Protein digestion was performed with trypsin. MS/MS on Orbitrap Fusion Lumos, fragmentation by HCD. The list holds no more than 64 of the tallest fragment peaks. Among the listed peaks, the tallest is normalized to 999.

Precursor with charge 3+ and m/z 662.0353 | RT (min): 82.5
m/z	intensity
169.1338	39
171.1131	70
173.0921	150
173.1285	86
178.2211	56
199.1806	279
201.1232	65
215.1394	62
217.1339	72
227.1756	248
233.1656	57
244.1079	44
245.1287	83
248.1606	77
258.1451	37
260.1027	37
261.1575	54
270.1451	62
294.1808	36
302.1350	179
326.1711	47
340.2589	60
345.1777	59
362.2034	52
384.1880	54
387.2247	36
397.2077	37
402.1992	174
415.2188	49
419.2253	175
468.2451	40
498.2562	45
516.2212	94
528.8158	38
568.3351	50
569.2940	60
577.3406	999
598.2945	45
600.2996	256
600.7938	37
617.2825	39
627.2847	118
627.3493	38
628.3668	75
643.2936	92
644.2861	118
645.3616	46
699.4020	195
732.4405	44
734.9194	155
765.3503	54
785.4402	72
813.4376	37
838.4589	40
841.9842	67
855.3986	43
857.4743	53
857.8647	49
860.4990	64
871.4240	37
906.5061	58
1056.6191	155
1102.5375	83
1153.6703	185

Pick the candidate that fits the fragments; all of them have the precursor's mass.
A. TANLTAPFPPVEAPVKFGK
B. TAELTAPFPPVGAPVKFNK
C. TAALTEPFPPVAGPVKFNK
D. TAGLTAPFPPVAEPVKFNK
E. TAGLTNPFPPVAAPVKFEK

Best fit: B

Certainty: very high
Interpreted peaks:
173.0921  b2
215.1394  LT internal
217.1339  PF-28 internal
245.1287  PF internal
261.1575  y2
270.1451  TAP internal
294.1808  PPV internal
302.1350  b3
387.2247  a4
397.2077  b4-18
415.2188  b4
498.2562  b5-18
528.8158  y10^2
569.2940  b6-18
577.3406  y11^2
699.4020  y13^2
732.4405  y6
734.9194  y14^2
785.4402  y15^2
841.9842  y16^2
860.4990  y8
906.5061  y17^2
1056.6191  y10
1153.6703  y11